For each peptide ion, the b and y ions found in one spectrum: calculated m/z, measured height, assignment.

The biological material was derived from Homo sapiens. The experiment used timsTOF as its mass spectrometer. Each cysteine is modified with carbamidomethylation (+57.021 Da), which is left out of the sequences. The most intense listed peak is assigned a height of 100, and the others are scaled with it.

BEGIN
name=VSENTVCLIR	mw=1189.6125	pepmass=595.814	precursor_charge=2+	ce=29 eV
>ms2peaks
531.241 , 43 b5
561.318 , 38 y4
660.386 , 79 y5
761.434 , 100 y6
875.477 , 46 y7
1004.519 , 98 y8
1091.551 , 20 y9
END

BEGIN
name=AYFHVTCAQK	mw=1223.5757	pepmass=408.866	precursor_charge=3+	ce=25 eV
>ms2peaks
346.208 , 71 y3
422.211 , 94 y7(2+)
495.745 , 100 y8(2+)
506.239 , 53 y4
519.235 , 18 b4
577.277 , 63 y9(2+)
607.287 , 78 y5
706.355 , 29 y6
843.414 , 36 y7
879.382 , 40 b7
990.483 , 17 y8
END

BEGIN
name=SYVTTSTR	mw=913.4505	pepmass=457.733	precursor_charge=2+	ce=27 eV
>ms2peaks
251.103 , 31 b2
363.199 , 23 y3
464.246 , 37 y4
565.294 , 49 y5
664.362 , 100 y6
827.426 , 17 y7
END

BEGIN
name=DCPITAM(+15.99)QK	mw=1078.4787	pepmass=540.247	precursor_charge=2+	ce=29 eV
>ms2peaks
276.065 , 32 b2
373.118 , 20 b3
422.207 , 26 y3
486.202 , 29 b4
493.244 , 32 y4
587.249 , 26 b5
594.292 , 64 y5
707.376 , 32 y6
804.428 , 100 y7
805.322 , 3 b7
END

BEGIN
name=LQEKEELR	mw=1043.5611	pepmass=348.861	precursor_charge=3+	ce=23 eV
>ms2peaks
288.203 , 49 y2
402.217 , 36 y6(2+)
417.246 , 5 y3
546.288 , 100 y4
628.330 , 13 b5
674.383 , 71 y5
803.426 , 48 y6
END

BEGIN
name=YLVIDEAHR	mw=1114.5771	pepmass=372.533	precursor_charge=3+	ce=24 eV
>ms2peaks
312.178 , 34 y2
370.688 , 53 y6(2+)
383.215 , 28 y3
512.258 , 33 y4
627.284 , 100 y5
740.369 , 76 y6
839.437 , 40 y7
END

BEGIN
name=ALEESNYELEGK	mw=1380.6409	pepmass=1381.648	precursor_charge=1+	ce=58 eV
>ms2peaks
575.304 , 25 y5
738.367 , 100 y6
936.395 , 57 b8
939.442 , 9 y8
1049.479 , 42 b9
1068.484 , 17 y9
1178.521 , 67 b10
1197.527 , 60 y10
1235.543 , 34 b11
END